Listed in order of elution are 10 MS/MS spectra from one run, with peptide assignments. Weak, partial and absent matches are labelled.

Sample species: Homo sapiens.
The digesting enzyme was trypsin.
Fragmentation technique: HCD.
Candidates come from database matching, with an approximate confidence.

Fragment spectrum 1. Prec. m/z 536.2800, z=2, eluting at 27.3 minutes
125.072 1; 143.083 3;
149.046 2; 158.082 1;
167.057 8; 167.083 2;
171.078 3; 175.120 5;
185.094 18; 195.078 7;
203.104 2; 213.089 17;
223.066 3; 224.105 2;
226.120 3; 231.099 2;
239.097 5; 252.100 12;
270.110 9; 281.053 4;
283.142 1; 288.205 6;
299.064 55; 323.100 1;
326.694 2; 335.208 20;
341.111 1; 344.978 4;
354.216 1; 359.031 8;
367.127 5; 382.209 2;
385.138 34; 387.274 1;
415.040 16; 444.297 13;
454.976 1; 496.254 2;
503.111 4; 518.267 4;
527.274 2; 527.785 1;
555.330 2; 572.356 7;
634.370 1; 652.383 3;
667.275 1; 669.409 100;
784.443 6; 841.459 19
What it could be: {"(+42.01)-STGDPQGVIR": "99%"}
Precursor error: +9.1 ppm | Bonds covered: 8 of 9 | Protein: Tyrosine-protein kinase BTK (BTK, Q06187)
Assignments: 175.120 is y_1 | 203.104 is a_2 | 213.089 is b_2-H2O | 226.120 is int PQ | 231.099 is b_2 | 270.110 is b_3-H2O | 283.142 is int PQG | 288.205 is y_2 | 326.694 is y_6-NH3²⁺ | 335.208 is y_6²⁺ | 382.209 is int PQGV | 385.138 is b_4-H2O | 387.274 is y_3 | 444.297 is y_4 | 527.274 is precursor-H2O²⁺ | 555.330 is y_5-NH3 | 572.356 is y_5 | 652.383 is y_6-NH3 | 667.275 is b_7-H2O | 669.409 is y_6 | 784.443 is y_7 | 841.459 is y_8

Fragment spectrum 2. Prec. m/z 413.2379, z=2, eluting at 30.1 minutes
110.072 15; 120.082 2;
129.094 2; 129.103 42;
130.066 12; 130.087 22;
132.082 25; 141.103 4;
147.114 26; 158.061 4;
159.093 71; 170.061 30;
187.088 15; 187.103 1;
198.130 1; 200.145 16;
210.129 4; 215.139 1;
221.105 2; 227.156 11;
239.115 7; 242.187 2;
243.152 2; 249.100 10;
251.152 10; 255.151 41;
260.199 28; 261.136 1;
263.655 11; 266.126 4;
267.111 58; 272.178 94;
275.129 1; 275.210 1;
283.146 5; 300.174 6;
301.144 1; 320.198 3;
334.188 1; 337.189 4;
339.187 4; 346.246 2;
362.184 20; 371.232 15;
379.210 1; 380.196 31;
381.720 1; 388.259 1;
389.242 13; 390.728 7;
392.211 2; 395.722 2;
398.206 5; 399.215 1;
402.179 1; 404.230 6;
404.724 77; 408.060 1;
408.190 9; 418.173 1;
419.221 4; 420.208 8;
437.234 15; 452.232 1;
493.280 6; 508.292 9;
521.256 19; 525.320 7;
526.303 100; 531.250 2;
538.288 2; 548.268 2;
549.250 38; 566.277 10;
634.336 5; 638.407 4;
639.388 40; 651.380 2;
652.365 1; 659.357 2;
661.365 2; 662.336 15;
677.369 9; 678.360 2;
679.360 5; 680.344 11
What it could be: {"WIHQ(+0.98)LK": "99%"}
Precursor error: +8.2 ppm | Bonds covered: 5 of 5 | Protein: Tyrosine-protein kinase BTK (BTK, Q06187)
Assignments: 110.072 is imm H | 129.103 is y_1-H2O | 130.087 is y_1-NH3 | 147.114 is y_1 | 159.093 is imm W | 239.115 is int HQ(+0.98)-CO | 242.187 is y_2-H2O | 251.152 is int IH | 260.199 is y_2 | 263.655 is y_4²⁺ | 267.111 is int HQ(+0.98) | 272.178 is a_2 | 275.129 is b_4-NH3²⁺ | 300.174 is b_2 | 320.198 is y_5²⁺ | 371.232 is y_3-H2O | 380.196 is int IHQ(+0.98) | 389.242 is y_3 | 404.230 is precursor-H2O²⁺ | 404.724 is precursor-NH3²⁺ | 419.221 is b_3-H2O | 437.234 is b_3 | 493.280 is int IHQ(+0.98)L | 508.292 is y_4-H2O | 526.303 is y_4 | 548.268 is b_4-H2O | 549.250 is b_4-NH3 | 566.277 is b_4 | 639.388 is y_5 | 662.336 is b_5-NH3 | 679.360 is b_5

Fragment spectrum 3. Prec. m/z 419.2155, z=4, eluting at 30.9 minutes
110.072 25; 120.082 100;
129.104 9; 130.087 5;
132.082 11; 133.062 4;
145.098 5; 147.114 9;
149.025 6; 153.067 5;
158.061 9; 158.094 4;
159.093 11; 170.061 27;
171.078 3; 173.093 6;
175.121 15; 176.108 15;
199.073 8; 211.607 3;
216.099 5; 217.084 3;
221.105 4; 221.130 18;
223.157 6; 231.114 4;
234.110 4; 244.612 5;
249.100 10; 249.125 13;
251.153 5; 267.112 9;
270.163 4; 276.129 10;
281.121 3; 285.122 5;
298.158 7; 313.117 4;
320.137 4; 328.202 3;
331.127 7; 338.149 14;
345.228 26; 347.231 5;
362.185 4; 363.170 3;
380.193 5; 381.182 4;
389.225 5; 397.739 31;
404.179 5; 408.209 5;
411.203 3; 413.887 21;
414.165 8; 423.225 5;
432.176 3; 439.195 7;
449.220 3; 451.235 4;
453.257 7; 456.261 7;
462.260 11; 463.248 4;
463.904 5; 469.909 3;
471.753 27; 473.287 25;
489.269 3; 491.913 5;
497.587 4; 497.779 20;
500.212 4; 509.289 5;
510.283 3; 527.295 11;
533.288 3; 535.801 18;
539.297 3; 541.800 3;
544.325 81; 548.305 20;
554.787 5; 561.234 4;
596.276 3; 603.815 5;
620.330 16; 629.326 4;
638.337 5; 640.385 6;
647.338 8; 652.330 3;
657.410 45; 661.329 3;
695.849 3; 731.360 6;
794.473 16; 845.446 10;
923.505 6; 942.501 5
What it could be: {"FTNSETAEHIAQGLR": "99%"}
Precursor error: +9.5 ppm | Bonds covered: 11 of 14 | Protein: Tyrosine-protein kinase BTK (BTK, Q06187)
Assignments: 110.072 is imm H | 120.082 is imm F | 145.098 is int TA-CO | 158.094 is y_1-NH3 | 173.093 is int TA | 175.121 is y_1 | 199.073 is int SE-H2O | 216.099 is int TN | 217.084 is int SE | 221.130 is a_2 | 223.157 is int HI-CO | 231.114 is b_2-H2O | 249.100 is int EH-H2O | 249.125 is b_2 | 251.153 is int HI | 267.112 is int EH | 313.117 is int NSE-H2O | 320.137 is int AEH-H2O | 328.202 is y_3-NH3 | 331.127 is int NSE | 338.149 is int AEH | 345.228 is y_3 | 362.185 is int EHI-H2O | 363.170 is b_3 | 380.193 is int EHI | 389.225 is y_7-NH3²⁺ | 397.739 is y_7²⁺ | 432.176 is int TNSE | 439.195 is int TAEH | 451.235 is int AEHI | 453.257 is y_8-H2O²⁺ | 456.261 is y_4-NH3 | 462.260 is y_8²⁺ | 473.287 is y_4 | 489.269 is y_9-NH3²⁺ | 497.779 is y_9²⁺ | 500.212 is b_9-H2O²⁺ | 527.295 is y_5-NH3 | 539.297 is y_10-H2O²⁺ | 544.325 is y_5 | 548.305 is y_10²⁺ | 561.234 is b_5-H2O | 603.815 is y_11-H2O²⁺ | 640.385 is y_6-NH3 | 647.338 is y_12-H2O²⁺ | 657.410 is y_6 | 794.473 is y_7 | 923.505 is y_8

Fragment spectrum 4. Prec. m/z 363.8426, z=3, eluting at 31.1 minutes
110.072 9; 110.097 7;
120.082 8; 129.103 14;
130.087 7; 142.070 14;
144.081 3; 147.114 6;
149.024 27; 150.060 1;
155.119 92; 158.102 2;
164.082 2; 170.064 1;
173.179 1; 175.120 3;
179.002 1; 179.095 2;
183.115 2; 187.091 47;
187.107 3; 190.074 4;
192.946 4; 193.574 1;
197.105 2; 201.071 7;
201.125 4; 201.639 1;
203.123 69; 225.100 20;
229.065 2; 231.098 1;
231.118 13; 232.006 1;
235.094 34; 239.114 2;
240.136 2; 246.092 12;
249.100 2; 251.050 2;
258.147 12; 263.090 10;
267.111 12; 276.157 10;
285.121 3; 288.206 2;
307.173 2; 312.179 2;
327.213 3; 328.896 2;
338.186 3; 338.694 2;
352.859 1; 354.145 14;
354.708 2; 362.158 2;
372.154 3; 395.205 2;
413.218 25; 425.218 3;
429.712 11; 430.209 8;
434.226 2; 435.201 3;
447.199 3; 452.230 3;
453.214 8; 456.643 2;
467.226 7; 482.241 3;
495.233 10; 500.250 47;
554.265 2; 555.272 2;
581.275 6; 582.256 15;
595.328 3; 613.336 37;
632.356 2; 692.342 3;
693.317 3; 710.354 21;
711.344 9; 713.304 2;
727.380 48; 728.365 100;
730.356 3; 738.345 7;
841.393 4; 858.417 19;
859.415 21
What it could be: {"VMMN(+0.98)LSHEK": "98%"}
Precursor error: +6.0 ppm | Bonds covered: 7 of 8 | Protein: Tyrosine-protein kinase BTK (BTK, Q06187)
Assignments: 110.072 is imm H | 129.103 is y_1-H2O | 130.087 is y_1-NH3 | 147.114 is y_1 | 183.115 is int LS-H2O | 197.105 is int SH-CO | 201.125 is int LS | 203.123 is a_2 | 225.100 is int SH | 231.118 is b_2 | 235.094 is int MM-CO | 239.114 is int HE-CO | 249.100 is int HE-H2O | 258.147 is y_2-H2O | 263.090 is int MM | 267.111 is int HE | 276.157 is y_2 | 307.173 is y_5²⁺ | 338.186 is int LSH | 354.145 is int SHE | 362.158 is b_3 | 395.205 is y_3-H2O | 413.218 is y_3 | 430.209 is y_7²⁺ | 453.214 is int N(+0.98)LSH | 467.226 is int LSHE | 482.241 is y_4-H2O | 500.250 is y_4 | 595.328 is y_5-H2O | 613.336 is y_5 | 710.354 is y_6-H2O | 711.344 is y_6-NH3 | 728.365 is y_6 | 841.393 is y_7-H2O | 859.415 is y_7

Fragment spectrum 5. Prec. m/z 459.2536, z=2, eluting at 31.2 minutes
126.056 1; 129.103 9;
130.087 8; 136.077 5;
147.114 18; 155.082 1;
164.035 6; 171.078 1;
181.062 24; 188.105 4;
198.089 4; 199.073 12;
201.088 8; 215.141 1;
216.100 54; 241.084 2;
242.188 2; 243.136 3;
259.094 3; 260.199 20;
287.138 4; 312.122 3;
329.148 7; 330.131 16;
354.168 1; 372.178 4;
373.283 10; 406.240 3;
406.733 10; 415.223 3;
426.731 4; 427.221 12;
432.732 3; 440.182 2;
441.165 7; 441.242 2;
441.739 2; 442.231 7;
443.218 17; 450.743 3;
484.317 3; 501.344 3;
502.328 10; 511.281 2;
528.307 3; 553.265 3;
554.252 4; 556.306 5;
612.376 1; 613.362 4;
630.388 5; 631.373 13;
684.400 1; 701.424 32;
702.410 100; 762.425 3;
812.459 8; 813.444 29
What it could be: {"SQAEQ(+0.98)LLK": "99%"}
Precursor error: +6.6 ppm | Bonds covered: 6 of 7 | Protein: Tyrosine-protein kinase BTK (BTK, Q06187)
Assignments: 129.103 is y_1-H2O | 130.087 is y_1-NH3 | 147.114 is y_1 | 188.105 is a_2 | 198.089 is b_2-H2O | 199.073 is b_2-NH3 | 201.088 is int AE | 215.141 is int Q(+0.98)L-CO | 216.100 is b_2 | 241.084 is int EQ(+0.98)-H2O | 242.188 is y_2-H2O | 243.136 is int Q(+0.98)L | 259.094 is int EQ(+0.98) | 260.199 is y_2 | 287.138 is b_3 | 312.122 is int AEQ(+0.98)-H2O | 329.148 is int QAE | 330.131 is int AEQ(+0.98) | 354.168 is int EQ(+0.98)L-H2O | 372.178 is int EQ(+0.98)L | 373.283 is y_3 | 406.733 is y_7-H2O²⁺ | 443.218 is int AEQ(+0.98)L | 450.743 is precursor-NH3²⁺ | 484.317 is y_4-H2O | 502.328 is y_4 | 613.362 is y_5-H2O | 631.373 is y_5 | 684.400 is y_6-H2O | 702.410 is y_6 | 812.459 is y_7-H2O | 813.444 is y_7-NH3

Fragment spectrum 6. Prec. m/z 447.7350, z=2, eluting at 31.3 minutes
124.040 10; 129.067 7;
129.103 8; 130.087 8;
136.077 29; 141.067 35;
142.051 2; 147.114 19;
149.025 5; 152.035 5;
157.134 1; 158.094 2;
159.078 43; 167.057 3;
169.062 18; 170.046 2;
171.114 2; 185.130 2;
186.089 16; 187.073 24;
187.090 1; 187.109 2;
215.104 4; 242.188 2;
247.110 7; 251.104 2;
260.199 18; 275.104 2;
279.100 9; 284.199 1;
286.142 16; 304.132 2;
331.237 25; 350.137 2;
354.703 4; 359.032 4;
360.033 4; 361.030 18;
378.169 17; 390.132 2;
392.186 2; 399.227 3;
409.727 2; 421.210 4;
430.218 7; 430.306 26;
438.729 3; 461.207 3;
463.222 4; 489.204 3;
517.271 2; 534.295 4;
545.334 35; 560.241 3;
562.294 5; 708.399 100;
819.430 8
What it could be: {"GQ(+0.98)YDVAIK": "99%"}
Precursor error: +6.7 ppm | Bonds covered: 6 of 7 | Protein: Tyrosine-protein kinase BTK (BTK, Q06187)
Assignments: 129.103 is y_1-H2O | 130.087 is y_1-NH3 | 136.077 is imm Y | 147.114 is y_1 | 157.134 is int AI-CO | 159.078 is a_2 | 169.062 is b_2-H2O | 170.046 is b_2-NH3 | 171.114 is int VA | 185.130 is int AI | 187.073 is b_2 | 187.109 is int DV-CO | 215.104 is int DV | 242.188 is y_2-H2O | 251.104 is int YD-CO | 260.199 is y_2 | 279.100 is int YD | 284.199 is int VAI | 286.142 is int DVA | 331.237 is y_3 | 350.137 is b_3 | 354.703 is y_6²⁺ | 378.169 is int YDV | 399.227 is int DVAI | 430.306 is y_4 | 438.729 is precursor-H2O²⁺ | 545.334 is y_5 | 708.399 is y_6 | 819.430 is y_7-H2O

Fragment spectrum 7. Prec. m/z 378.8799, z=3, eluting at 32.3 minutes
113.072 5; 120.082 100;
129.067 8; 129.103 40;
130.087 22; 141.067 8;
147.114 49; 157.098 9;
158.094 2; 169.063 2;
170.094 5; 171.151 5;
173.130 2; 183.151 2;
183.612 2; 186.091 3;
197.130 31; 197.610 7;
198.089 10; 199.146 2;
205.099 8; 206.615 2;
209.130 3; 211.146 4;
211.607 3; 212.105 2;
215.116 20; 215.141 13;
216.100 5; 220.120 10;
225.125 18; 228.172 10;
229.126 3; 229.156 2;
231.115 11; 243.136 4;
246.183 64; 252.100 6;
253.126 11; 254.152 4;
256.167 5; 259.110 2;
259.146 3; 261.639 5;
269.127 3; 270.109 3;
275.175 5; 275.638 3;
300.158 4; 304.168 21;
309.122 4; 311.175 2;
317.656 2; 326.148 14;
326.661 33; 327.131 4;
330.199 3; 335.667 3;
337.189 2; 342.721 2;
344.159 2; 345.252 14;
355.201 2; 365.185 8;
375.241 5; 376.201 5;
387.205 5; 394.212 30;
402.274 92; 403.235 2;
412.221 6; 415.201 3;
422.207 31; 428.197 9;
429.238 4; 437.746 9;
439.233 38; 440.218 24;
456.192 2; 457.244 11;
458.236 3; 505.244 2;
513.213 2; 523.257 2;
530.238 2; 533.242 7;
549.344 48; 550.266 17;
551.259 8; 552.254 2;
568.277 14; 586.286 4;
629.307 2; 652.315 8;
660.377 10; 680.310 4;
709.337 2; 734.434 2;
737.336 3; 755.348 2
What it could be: {"ELGTGQFGVVK": "99%"}
Precursor error: +8.6 ppm | Bonds covered: 7 of 10 | Protein: Tyrosine-protein kinase BTK (BTK, Q06187)
Assignments: 120.082 is imm F | 129.103 is y_1-H2O | 130.087 is y_1-NH3 | 147.114 is y_1 | 157.098 is int GV | 171.151 is int VV-CO | 173.130 is y_3²⁺ | 198.089 is int GTG-H2O | 199.146 is int VV | 205.099 is int FG | 215.141 is a_2 | 216.100 is int GTG | 225.125 is b_2-H2O | 228.172 is y_2-H2O | 229.156 is y_2-NH3 | 243.136 is b_2 | 246.183 is y_2 | 256.167 is int GVV | 275.175 is y_5²⁺ | 300.158 is b_3 | 304.168 is int FGV | 344.159 is int GTGQ | 345.252 is y_3 | 402.274 is y_4 | 403.235 is int FGVV | 437.746 is y_9-H2O²⁺ | 440.218 is b_5-H2O | 549.344 is y_5 | 568.277 is b_6-H2O | 586.286 is b_6 | 660.377 is y_6-NH3

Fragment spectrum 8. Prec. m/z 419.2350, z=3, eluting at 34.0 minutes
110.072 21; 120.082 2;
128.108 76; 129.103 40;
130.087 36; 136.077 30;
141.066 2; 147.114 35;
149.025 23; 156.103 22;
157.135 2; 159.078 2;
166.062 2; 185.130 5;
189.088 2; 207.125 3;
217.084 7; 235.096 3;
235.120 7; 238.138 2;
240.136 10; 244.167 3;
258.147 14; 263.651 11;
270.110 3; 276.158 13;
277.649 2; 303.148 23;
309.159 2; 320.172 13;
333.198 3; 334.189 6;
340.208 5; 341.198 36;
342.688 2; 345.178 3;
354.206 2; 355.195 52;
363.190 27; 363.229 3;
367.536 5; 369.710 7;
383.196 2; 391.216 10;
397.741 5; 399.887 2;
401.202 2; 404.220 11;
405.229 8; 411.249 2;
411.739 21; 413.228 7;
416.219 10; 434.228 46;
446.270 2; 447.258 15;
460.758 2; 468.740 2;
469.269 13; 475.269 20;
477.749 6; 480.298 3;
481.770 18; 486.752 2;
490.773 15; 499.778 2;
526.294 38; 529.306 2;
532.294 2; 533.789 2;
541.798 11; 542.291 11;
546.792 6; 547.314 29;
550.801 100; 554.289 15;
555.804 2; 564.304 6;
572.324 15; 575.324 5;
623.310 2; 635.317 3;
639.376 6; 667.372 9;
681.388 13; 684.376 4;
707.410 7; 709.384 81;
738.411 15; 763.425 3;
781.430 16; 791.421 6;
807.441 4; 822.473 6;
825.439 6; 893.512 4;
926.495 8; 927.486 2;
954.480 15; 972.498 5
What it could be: {"(+42.01)-LYRPHLASEK": "99%"}
Precursor error: +8.8 ppm | Bonds covered: 9 of 9 | Protein: Tyrosine-protein kinase BTK (BTK, Q06187)
Assignments: 110.072 is imm H | 128.108 is a_1 | 129.103 is y_1-H2O | 130.087 is y_1-NH3 | 136.077 is imm Y | 141.066 is int AS-H2O | 147.114 is y_1 | 156.103 is b_1 | 157.135 is int LA-CO | 159.078 is int AS | 185.130 is int LA | 189.088 is int SE-CO | 207.125 is int PH-CO | 217.084 is int SE | 235.120 is int PH | 238.138 is b_3²⁺ | 258.147 is y_2-H2O | 276.158 is y_2 | 320.172 is int YR | 342.688 is y_6²⁺ | 345.178 is y_3-H2O | 355.195 is b_5²⁺ | 363.190 is y_3 | 367.536 is y_9³⁺ | 391.216 is y_7²⁺ | 411.739 is b_6²⁺ | 413.228 is precursor-H2O³⁺ | 416.219 is y_4-H2O | 434.228 is y_4 | 447.258 is b_7²⁺ | 460.758 is y_8-NH3²⁺ | 469.269 is y_8²⁺ | 475.269 is b_3 | 481.770 is b_8-H2O²⁺ | 490.773 is b_8²⁺ | 529.306 is y_5-H2O | 541.798 is y_9-H2O²⁺ | 542.291 is y_9-NH3²⁺ | 547.314 is y_5 | 550.801 is y_9²⁺ | 554.289 is int YRPH | 572.324 is b_4 | 635.317 is int PHLASE | 681.388 is a_5 | 684.376 is y_6 | 709.384 is b_5 | 781.430 is y_7 | 822.473 is b_6 | 893.512 is b_7

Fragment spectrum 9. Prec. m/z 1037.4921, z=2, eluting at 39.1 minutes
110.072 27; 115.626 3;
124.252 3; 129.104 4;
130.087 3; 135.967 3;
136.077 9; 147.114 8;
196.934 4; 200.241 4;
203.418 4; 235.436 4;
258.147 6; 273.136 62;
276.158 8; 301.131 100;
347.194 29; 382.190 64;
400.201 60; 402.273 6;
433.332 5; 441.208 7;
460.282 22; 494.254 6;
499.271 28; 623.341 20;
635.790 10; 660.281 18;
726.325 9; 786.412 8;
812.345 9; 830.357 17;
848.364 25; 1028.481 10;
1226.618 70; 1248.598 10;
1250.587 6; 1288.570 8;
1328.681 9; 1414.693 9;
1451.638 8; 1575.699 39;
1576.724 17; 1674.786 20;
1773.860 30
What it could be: {"HYVVC(+57.02)STPQ(+0.98)SQYYLAEK": "55%", "HYVVC(+57.02)STPQSQ(+0.98)YYLAEK": "40%"}
Protein: Tyrosine-protein kinase BTK (BTK, Q06187)
Assignments, assuming the first: 110.072 is imm H | 129.104 is y_1-H2O | 130.087 is y_1-NH3 | 136.077 is imm Y | 147.114 is y_1 | 258.147 is y_2-H2O | 273.136 is a_2 | 276.158 is y_2 | 301.131 is b_2 | 347.194 is y_3 | 382.190 is b_3-H2O | 400.201 is b_3 | 460.282 is y_4 | 499.271 is b_4 | 623.341 is y_5 | 635.790 is b_11-H2O²⁺ | 726.325 is b_12²⁺ | 786.412 is y_6 | 1028.481 is precursor-H2O²⁺ | 1288.570 is b_11 | 1451.638 is b_12 | 1575.699 is y_13 | 1674.786 is y_14 | 1773.860 is y_15

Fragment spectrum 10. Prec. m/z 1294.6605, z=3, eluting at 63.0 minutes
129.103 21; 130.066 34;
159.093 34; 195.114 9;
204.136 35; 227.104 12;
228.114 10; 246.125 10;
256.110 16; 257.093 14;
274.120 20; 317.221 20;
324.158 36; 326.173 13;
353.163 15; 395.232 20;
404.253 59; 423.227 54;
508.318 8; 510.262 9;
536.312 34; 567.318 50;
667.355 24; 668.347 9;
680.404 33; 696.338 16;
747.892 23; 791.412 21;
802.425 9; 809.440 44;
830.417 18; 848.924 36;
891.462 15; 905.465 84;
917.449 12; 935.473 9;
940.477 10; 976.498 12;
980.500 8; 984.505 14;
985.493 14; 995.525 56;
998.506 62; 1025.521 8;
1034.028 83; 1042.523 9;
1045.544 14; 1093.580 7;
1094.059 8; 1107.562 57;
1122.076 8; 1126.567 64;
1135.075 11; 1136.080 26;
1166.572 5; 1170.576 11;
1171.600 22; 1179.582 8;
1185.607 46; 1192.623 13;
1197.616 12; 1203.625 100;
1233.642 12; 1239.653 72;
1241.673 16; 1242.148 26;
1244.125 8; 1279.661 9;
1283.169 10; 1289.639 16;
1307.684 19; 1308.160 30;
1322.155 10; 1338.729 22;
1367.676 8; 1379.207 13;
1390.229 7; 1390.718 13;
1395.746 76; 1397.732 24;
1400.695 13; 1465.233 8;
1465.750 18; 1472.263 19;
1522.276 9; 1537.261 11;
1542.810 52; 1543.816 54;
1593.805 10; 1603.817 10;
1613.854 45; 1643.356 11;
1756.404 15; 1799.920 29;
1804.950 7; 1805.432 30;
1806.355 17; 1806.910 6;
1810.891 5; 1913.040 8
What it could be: {"WSPPEVLMYSKFSSKSDIWAFGVLMWEIYSLGK": "99%"}
Precursor error: +9.0 ppm | Bonds covered: 23 of 32 | Protein: Tyrosine-protein kinase BTK (BTK, Q06187)
Assignments: 129.103 is y_1-H2O | 159.093 is imm W | 204.136 is y_2 | 246.125 is a_2 | 256.110 is b_2-H2O | 274.120 is b_2 | 317.221 is y_3 | 324.158 is int PPE | 326.173 is int PEV | 353.163 is b_3-H2O | 404.253 is y_4 | 423.227 is int PPEV | 536.312 is int PPEVL | 567.318 is y_5 | 667.355 is int PPEVLM | 668.347 is a_6 | 680.404 is y_6 | 696.338 is b_6 | 791.412 is b_7-H2O | 809.440 is y_7 | 891.462 is y_15-H2O²⁺ | 940.477 is b_8 | 985.493 is b_17²⁺ | 995.525 is y_8 | 1122.076 is y_19²⁺ | 1126.567 is y_9 | 1135.075 is b_19²⁺ | 1170.576 is b_20²⁺ | 1203.625 is y_31³⁺ | 1239.653 is y_10 | 1244.125 is b_21²⁺ | 1322.155 is b_23²⁺ | 1338.729 is y_11 | 1390.229 is y_24²⁺ | 1395.746 is y_12 | 1465.750 is b_12 | 1537.261 is b_26²⁺ | 1542.810 is y_13 | 1543.816 is y_13+i | 1593.805 is y_27²⁺ | 1613.854 is y_14 | 1643.356 is y_28²⁺ | 1756.404 is y_30²⁺ | 1799.920 is y_15 | 1804.950 is y_31²⁺ | 1913.040 is y_16